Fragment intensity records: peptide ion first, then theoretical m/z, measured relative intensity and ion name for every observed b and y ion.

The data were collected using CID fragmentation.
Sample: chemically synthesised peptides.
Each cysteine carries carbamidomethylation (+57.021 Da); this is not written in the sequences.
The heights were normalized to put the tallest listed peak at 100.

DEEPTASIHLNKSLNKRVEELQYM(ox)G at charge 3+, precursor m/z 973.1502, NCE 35
374.1194	5	b3
386.1380	10	y3
514.1966	3	y4
627.2807	3	y5
643.2570	1	b6
711.8466	3	b13++
730.2890	3	b7
756.3232	3	y6
768.3887	1	b14++
791.8983	5	y13++
825.4101	4	b15++
843.3730	18	b8
855.9458	4	y14++
885.3658	1	y7
889.4576	5	b16++
912.9673	10	y15++
1017.0424	5	b18++
1038.0387	22	y17++
1081.5636	14	b19++
1093.5160	4	b10
1094.5808	13	y18++
1138.0968	29	y19++
1140.5354	4	y9
1146.0850	19	b20++
1173.6154	14	y20++
1202.6270	29	b21++
1207.5590	1	b11
1224.1392	10	y21++
1266.6562	62	b22++
1268.6304	3	y10
1272.6655	100	y22++
1335.6539	3	b12
1337.1869	6	y23++
1348.1880	32	b23++

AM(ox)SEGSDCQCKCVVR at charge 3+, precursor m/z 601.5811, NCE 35
219.0798	5	b2
435.1544	1	b4
555.2543	5	y8++
656.2838	3	y10++
684.7945	20	y11++
749.3158	13	y12++
792.8318	100	y13++

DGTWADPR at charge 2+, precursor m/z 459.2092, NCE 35
175.1190	2	y1
272.1717	100	y2
274.1034	13	b3
322.6612	2	y5++
373.1850	8	y6++
387.1987	12	y3
531.2198	8	b5
644.3151	29	y5
646.2467	33	b6

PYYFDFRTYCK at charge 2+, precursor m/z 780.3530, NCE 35
261.1234	21	b2
307.1435	10	y2
424.1867	24	b3
437.7156	3	y6++
470.2068	5	y3
495.2294	2	y7++
568.7633	4	y8++
571.2551	17	y4
627.2849	2	b9++
650.2950	77	y9++
686.2820	48	b5
707.3002	12	b10++
727.3556	14	y5
731.8267	52	y10++
833.3505	3	b6
874.4240	100	y6
989.4509	60	y7
1090.4993	9	b8
1136.5193	58	y8
1253.5626	31	b9
1299.5826	60	y9
1413.5933	11	b10
1462.6460	6	y10

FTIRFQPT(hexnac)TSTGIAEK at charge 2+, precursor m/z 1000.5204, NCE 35
347.1925	10	y3
460.2766	3	y4
517.2980	8	y5
518.3085	9	b4
597.8113	2	b8++
604.3063	2	y10++
618.3457	6	y6
665.3770	8	b5
668.3356	1	y11++
705.3777	9	y7
793.4355	65	b6
806.4254	9	y8
819.9203	2	y13++
827.4278	2	b13++
876.4623	21	y14++
890.4883	100	b7
927.4677	3	b15++
1110.5525	4	y9
1207.6052	27	y10
1335.6638	2	y11
1482.7322	3	y12
1483.7427	7	b11
1540.7642	2	b12
1653.8483	16	b13
1724.8854	11	b14
1853.9280	6	b15

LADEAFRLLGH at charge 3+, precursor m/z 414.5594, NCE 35
156.0768	1	y1
185.1284	10	b2
213.0982	2	y2
298.1874	1	y5++
300.1554	1	b3
371.7216	3	y6++
407.2401	2	y7++
471.7614	9	y8++
529.2749	100	y9++
564.7935	42	y10++

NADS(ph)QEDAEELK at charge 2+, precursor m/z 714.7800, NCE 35
260.1969	17	y2
301.1143	10	b3
352.6767	6	y6++
389.2395	34	y3
417.1980	2	y7++
468.1126	7	b4
481.2273	10	y8++
518.2820	37	y4
564.7264	14	y9++
589.3192	36	y5
596.1712	7	b5
622.2399	13	y10++
657.7585	100	y11++
704.3461	37	y6
725.2138	9	b6
833.3887	34	y7
840.2407	18	b7
911.2778	8	b8
961.4473	15	y8
1040.3204	12	b9
1128.4457	29	y9
1169.3630	13	b10
1243.4725	40	y10
1282.4471	14	b11

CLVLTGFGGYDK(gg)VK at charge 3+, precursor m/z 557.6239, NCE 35
244.6632	4	y3++
246.1812	41	y2
274.1220	22	b2
373.1904	31	b3
383.7083	19	y5++
412.2191	23	y6++
440.7298	62	y7++
486.2745	11	b4
488.3191	13	y3
514.2640	20	y8++
542.7747	21	y9++
587.3221	6	b5
593.2986	37	y10++
603.3461	43	y4
644.3436	27	b6
649.8406	49	y11++
699.3748	100	y12++
713.3452	4	b12++
755.9169	3	y13++
762.8794	4	b13++
766.4094	14	y5
791.4120	8	b7
823.4308	22	y6
848.4335	3	b8
880.4523	32	y7
905.4550	12	b9
1027.5208	1	y8
1084.5422	1	y9
1183.5452	2	b11
1185.5898	1	y10

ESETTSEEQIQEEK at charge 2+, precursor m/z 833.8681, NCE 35
276.1554	9	y2
346.1245	4	b3
405.1980	32	y3
447.1722	6	b4
533.2566	74	y4
548.2198	10	b5
610.7857	2	y10++
635.2519	3	b6
646.3406	53	y5
661.3095	17	y11++
725.8308	18	y12++
764.2945	9	b7
769.3469	7	y13++
774.3992	50	y6
893.3370	8	b8
903.4418	64	y7
1021.3956	11	b9
1032.4844	49	y8
1119.5165	100	y9
1134.4797	34	b10
1220.5641	45	y10
1262.5383	23	b11
1321.6118	21	y11
1391.5809	10	b12
1520.6234	11	b13